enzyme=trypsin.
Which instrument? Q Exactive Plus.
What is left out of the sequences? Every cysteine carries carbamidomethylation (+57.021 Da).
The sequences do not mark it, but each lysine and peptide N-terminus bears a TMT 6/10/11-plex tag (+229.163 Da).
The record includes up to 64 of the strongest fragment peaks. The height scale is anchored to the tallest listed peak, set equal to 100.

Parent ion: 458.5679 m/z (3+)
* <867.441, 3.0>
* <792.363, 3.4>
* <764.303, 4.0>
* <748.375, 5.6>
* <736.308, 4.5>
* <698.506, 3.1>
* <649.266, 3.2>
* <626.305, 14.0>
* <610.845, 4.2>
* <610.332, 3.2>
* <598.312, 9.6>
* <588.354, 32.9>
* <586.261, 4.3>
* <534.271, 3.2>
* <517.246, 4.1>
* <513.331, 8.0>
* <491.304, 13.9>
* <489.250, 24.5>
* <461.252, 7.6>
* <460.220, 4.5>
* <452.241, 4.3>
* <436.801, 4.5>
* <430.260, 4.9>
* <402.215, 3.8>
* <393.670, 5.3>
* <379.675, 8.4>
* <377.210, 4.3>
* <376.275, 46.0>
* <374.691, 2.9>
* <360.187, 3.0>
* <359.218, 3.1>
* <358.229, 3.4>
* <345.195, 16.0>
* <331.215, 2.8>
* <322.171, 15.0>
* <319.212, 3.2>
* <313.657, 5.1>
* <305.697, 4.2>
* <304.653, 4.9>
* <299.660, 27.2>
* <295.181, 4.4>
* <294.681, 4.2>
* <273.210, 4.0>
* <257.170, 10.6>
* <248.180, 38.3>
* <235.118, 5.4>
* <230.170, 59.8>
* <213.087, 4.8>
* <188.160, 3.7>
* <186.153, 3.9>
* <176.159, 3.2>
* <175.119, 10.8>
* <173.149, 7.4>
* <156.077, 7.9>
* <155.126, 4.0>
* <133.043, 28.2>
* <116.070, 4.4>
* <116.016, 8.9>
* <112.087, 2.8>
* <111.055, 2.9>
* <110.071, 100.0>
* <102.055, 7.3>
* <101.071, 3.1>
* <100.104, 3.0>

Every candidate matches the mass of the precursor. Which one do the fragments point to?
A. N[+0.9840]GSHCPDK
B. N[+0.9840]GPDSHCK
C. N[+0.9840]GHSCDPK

Best fit: A
b and y ions that find a matching peak: 12 for A, 3 for B and 10 for C.

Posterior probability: 99%
Assigned peaks:
immonium H 110.07
immonium C(cam) 133.04
int. PD 213.09
tag ion 230.17
y3^2 294.68
b4-H2O^2 304.65
b4^2 313.66
b1 345.20
y4^2 374.69
y1 376.28
b5^2 393.67
b2 402.22
a3 461.25
b3 489.25
y2 491.30
y3 588.35
a4 598.31
b4 626.31
y4 748.38
y5-H2O 867.44